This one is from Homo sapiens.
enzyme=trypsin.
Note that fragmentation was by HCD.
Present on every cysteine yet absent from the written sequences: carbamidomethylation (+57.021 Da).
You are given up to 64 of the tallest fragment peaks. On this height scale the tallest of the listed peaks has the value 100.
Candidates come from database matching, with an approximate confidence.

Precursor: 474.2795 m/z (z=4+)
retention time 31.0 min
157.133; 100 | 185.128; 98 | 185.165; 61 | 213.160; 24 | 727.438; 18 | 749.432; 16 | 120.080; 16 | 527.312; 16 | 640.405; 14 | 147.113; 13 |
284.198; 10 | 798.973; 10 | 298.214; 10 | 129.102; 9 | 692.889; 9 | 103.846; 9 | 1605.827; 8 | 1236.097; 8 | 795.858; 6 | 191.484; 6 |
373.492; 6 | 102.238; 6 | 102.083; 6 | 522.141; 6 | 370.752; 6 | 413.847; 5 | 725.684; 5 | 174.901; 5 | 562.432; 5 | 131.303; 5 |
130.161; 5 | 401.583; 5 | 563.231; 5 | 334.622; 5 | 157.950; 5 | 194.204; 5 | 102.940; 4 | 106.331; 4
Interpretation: IAIVLGRTQNTSLSRHK
ID confidence: 90%
Not ruled out: none in contention
Modified residues: none
Molecular formula: C81H144N28O24
Calculated mass: 1893.0908 Da
Precursor error: -1.0 ppm
Matched intensity: 62%
Bonds covered: 4 of 16
Taxon: Homo sapiens
Order taken from the database: I1-A2, V4-L13, S14-H16
Peak identities: 129.102 -> y1-H2O+ | 147.113 -> y1+ | 157.133 -> a2+ | 185.128 -> b2+ | 185.165 -> int(IV-CO) | 213.160 -> int(IV) | 284.198 -> int(AIV) | 298.214 -> b3+ | 527.312 -> y4+